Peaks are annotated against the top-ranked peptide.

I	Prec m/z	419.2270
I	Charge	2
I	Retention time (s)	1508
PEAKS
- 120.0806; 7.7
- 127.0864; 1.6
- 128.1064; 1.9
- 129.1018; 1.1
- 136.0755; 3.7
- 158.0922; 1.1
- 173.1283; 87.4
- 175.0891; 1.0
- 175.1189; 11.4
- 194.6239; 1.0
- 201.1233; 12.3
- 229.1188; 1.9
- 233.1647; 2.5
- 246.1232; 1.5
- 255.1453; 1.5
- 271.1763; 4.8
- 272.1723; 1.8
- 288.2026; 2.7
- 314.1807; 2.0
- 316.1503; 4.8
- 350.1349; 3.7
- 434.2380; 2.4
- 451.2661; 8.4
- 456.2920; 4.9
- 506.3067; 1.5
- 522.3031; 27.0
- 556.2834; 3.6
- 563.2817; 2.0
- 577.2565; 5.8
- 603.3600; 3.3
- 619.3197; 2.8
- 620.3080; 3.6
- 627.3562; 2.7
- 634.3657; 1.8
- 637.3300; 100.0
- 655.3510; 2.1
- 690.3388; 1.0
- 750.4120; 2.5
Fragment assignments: y1 175.1189, y2 288.2026, y3 451.2661, y4 522.3031, y5 637.3300, y6 750.4120, b2 201.1233, b3 316.1503, y1-NH3 158.0922, y2-NH3 271.1763, y3-NH3 434.2380, y5-H2O 619.3197, y5-NH3 620.3080, a2 173.1283, int LD 229.1188, int DAY 350.1349, immonium Y 136.0755
Plausible peptides: {"SLDAYLR": "99%"}
Elemental formula: C37H60N10O12; Matched intensity: 84%; Backbone bonds with an ion: 6 of 6; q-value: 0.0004; Protein: Tetratricopeptide repeat protein (Amuc_0543, B2UP11); Neutral mass: 836.439 Da
Apparently also in the isolation window: AVRDNVFAIPR, 3+, precursor 419.91. Ions: y2 272.1723, y4 456.2920, b5 556.2834, y5 603.3600, b6 655.3510

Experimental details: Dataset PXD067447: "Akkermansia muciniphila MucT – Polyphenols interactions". This one is from Akkermansia muciniphila ATCC BAA-835. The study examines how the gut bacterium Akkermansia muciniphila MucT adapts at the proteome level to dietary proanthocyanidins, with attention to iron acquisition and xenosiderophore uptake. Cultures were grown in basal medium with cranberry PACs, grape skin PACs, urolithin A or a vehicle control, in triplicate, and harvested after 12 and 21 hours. Conditions of this sample: strain: MucT (ATCC BAA-835); material: cells; medium: basal medium; treatment: vehicle control; time: 12 h. Proteins were proteolysed with trypsin. Precursors were fragmented using HCD; instrument: Orbitrap Exploris 480.